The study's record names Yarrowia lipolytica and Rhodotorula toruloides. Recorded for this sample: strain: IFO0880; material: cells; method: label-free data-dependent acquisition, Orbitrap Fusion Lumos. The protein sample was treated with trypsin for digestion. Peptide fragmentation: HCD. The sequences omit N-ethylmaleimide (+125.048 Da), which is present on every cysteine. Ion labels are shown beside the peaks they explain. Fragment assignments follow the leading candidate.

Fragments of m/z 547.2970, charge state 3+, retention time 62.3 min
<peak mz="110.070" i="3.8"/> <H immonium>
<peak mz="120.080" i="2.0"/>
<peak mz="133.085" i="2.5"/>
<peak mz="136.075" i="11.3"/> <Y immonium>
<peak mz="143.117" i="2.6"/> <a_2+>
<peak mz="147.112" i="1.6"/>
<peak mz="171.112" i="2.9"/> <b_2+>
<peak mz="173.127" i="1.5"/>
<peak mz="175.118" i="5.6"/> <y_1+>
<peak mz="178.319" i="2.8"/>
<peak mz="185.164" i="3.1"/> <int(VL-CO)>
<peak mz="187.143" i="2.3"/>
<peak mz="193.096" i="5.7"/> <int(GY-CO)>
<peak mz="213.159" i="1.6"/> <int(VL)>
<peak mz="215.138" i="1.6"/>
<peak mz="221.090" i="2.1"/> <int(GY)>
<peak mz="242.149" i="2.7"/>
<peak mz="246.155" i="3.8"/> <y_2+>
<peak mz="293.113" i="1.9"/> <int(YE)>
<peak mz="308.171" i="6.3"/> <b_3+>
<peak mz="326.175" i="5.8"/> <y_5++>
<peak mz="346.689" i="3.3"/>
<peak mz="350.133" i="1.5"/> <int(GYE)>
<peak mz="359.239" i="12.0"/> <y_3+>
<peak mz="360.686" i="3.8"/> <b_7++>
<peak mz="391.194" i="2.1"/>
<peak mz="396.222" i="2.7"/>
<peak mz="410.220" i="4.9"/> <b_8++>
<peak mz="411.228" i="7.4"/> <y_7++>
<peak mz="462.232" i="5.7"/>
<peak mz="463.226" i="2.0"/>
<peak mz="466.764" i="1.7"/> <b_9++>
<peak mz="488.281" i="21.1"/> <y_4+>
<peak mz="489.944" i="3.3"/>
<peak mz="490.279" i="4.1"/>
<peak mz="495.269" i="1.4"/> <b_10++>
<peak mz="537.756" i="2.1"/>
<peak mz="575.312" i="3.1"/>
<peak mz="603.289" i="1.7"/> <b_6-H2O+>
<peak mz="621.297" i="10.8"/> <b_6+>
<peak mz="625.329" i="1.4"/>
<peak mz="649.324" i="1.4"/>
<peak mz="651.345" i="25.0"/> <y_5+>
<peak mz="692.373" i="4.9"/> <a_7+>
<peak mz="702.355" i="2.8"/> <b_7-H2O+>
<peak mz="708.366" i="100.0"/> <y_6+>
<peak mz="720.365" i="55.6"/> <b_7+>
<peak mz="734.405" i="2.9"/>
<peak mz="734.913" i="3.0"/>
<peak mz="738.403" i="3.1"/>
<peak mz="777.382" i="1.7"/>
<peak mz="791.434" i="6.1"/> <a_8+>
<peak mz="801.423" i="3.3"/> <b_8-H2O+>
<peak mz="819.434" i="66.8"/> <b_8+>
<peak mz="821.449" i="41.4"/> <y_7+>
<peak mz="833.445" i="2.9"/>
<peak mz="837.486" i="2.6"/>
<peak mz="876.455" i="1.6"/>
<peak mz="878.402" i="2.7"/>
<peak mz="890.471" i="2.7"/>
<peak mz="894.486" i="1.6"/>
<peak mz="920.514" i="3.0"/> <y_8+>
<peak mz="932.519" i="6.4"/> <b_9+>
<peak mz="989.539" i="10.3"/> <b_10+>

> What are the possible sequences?
1. GLHPSEVVLGYELAR (confident)

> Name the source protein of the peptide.
BY PROTMAP: gi|472587108|gb|EMS24607.1| T-complex protein 1 subunit theta [Rhodosporidium toruloides NP11] gi|647394706|emb|CDR35939.1| RHTO0S01e10594g1_1 [Rhodosporidium toruloides] (FGENESH: predicted gene_2.419, A0A0K3C6U1, Rhodotorula toruloides), residues 130 to 144 (other genes whose proteins hold it: 3).

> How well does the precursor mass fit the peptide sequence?
The error is -2.3 ppm relative to the theoretical m/z of 547.2983.

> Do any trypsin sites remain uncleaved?
No missed sites.